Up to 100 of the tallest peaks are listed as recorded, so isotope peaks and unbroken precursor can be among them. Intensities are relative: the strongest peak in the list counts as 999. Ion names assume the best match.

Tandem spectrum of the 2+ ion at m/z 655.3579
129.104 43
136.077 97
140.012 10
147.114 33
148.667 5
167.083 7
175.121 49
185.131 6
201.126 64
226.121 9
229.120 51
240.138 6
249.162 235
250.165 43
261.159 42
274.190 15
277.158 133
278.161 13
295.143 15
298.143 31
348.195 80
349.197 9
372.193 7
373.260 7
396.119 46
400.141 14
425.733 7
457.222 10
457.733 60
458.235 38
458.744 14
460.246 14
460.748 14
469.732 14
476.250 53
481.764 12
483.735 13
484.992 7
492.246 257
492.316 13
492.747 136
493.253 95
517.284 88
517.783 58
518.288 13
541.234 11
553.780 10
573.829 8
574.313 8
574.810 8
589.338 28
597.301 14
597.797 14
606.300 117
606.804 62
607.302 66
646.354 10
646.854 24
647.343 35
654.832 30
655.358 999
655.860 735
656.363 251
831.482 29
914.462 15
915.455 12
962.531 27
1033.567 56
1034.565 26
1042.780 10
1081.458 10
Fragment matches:
y1 147.114
y7 831.482
y8 962.531
y8 2+ 481.764
y9 1033.567
y9 2+ 517.284
y10 2+ 573.829
b2 277.158
b3 348.195
a2 249.162
parent-H2O 2+ 646.354
parent-NH3 2+ 646.854
parent 2+ 655.358
imm. Y 136.077
a2 isotope 250.165
b2 isotope 278.161
b3 isotope 349.197
y9 2+ isotope 517.783
y9 2+ 2nd isotope 518.288
parent 2+ isotope 655.860
parent 2+ 2nd isotope 656.363
y9 isotope 1034.565
Peptide matches:
- YLAMN(+0.98)KLTNIK	0.80
- YLAMNKLTN(+0.98)IK	0.05
Protein match: Histidine--tRNA ligase, cytoplasmic (HARS1, P12081)
Protein positions: 138-148
Taxon: Homo sapiens
Precursor neutral mass: 1308.701 Da

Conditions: The material is from Homo sapiens. Cleavage enzyme: trypsin. Fragmentation was done with HCD.